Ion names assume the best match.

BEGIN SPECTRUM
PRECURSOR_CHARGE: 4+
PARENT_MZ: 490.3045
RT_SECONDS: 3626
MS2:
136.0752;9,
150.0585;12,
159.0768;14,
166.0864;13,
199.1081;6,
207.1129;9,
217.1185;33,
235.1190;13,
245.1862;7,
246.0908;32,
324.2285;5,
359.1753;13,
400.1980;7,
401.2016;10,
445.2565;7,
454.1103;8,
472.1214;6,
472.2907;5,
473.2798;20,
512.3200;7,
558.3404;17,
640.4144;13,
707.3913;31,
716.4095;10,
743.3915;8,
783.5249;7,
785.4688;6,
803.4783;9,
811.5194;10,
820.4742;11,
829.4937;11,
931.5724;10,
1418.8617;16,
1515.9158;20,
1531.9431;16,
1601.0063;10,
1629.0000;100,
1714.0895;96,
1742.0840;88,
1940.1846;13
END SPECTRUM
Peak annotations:
136.0752  immonium Y
199.1081  y2-H2O
217.1185  y2
324.2285  internal-IPI
512.3200  b4
640.4144  b5
785.4688  b6-H2O
803.4783  b6
931.5724  b7
1418.8617  b11
1531.9431  b12
1601.0063  a13
1629.0000  b13
1714.0895  a14
1742.0840  b14
Peptide matches:
1. RELLKYKAFIRIPIPT [high]
Mods: none
Monoisotopic mass: 1957.1877 Da
Explained intensity: 57%
From protein: Phospholipase D1 (PLD1, Q13393)
Stretches of unproven order: R1-L4, A8-R11, P15-T16
Another precursor seems to contribute: SAIPHPLIM/2 at m/z 489.78, with y1 150.0585, b2 159.0768, y4 473.2798, y6 707.3913, b7 716.4095, y7 820.4742, b8 829.4937

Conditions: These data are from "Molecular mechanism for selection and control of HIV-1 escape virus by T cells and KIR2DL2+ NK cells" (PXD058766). The study's record names Homo sapiens and Human immunodeficiency virus 1. Sample conditions: strain: CD4.221-C*12:02; material: B lymphoblastoid cells; treatment: HIV-1 NL4-3 PolV472A infection; genotype: virus Pol V472A mutant; time: 3 days post infection; extract: HLA class I peptides (W6/32 immunoprecipitation); fraction: even fraction pool. The peptides went into the measurement without being digested by a protease. Acquired on Q Exactive HF.